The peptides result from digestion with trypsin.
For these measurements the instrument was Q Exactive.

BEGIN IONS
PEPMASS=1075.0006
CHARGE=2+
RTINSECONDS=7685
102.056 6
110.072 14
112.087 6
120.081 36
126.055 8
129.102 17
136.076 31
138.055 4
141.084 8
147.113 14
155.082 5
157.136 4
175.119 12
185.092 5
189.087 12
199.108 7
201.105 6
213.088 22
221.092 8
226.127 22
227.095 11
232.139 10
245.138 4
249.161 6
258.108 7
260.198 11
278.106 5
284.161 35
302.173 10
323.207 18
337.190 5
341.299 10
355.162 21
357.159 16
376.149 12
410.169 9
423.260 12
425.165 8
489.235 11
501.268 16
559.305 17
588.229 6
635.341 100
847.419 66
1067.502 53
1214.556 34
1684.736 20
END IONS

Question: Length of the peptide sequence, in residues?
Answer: Its length is 19 residues.

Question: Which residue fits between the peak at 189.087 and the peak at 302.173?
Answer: The match is leucine or isoleucine (L/I): gap 113.086, residue mass 113.084.

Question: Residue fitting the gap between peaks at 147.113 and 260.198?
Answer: Measured gap 113.085 versus residue mass 113.084: a match to leucine or isoleucine (L/I).

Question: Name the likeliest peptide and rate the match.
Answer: TSIYGGPMQFGYPDPDYLK [0.99]

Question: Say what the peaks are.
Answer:
Imm-F	120.081
y1-H2O	129.102
Imm-Y	136.076
y1	147.113
int GP	155.082
int PD-CO	185.092
b2	189.087
int PD	213.088
int YG	221.092
y2	260.198
b3-H2O	284.161
b3	302.173
int PMQ	357.159
int YPD	376.149
y3	423.260
int PDPD	425.165
int PDYL	489.235
int PDPDY	588.229
y5	635.341
y7	847.419
y9	1067.502

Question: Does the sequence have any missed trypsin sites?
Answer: No, none.

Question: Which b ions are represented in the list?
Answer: b2 and b3.

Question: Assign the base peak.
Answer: The signal at m/z 635.341 corresponds to y5, namely the last 5 residues (PDYLK), charge 1+.